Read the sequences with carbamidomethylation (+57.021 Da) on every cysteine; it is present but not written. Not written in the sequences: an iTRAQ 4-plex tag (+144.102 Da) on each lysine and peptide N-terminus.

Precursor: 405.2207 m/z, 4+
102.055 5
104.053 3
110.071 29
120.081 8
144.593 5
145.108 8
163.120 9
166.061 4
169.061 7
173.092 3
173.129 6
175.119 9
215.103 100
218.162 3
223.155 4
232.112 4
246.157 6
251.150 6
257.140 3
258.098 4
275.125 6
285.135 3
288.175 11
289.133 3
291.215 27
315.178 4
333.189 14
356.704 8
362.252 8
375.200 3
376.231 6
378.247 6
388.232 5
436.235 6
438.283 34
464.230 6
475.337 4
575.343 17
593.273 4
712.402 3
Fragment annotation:
- 102.055: imm E
- 104.053: imm M
- 110.071: imm H
- 120.081: imm F
- 145.108: whole tag
- 218.162: a1
- 223.155: IH-CO internal
- 246.157: b1
- 251.150: IH internal
- 257.140: HF-CO internal
- 275.125: HH internal
- 285.135: HF internal
- 288.175: y3 2+
- 291.215: y1
- 315.178: b2-H2O
- 333.189: b2
- 356.704: y4 2+
- 436.235: a3
- 438.283: y2
- 464.230: b3
- 575.343: y3
- 593.273: b4
- 712.402: y4
First choice: TSMESLIHHFK [secure]
Modified residues: only the fixed ones; Elemental formula: C67[13C]6H116N18[15N]2O19S; Matched intensity: 54%; Cleavages seen: 8 of 10; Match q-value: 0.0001; Observed mass: 1616.854 Da; Residues whose order the peaks leave open: S5-I7

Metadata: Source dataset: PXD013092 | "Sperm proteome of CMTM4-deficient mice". The biological source of the sample is Mus musculus. Sample details: material: sperm; itraq mix: Cmtm4 knockout and wild type. Proteins were subjected to digestion with trypsin. Acquisition instrument: Q Exactive.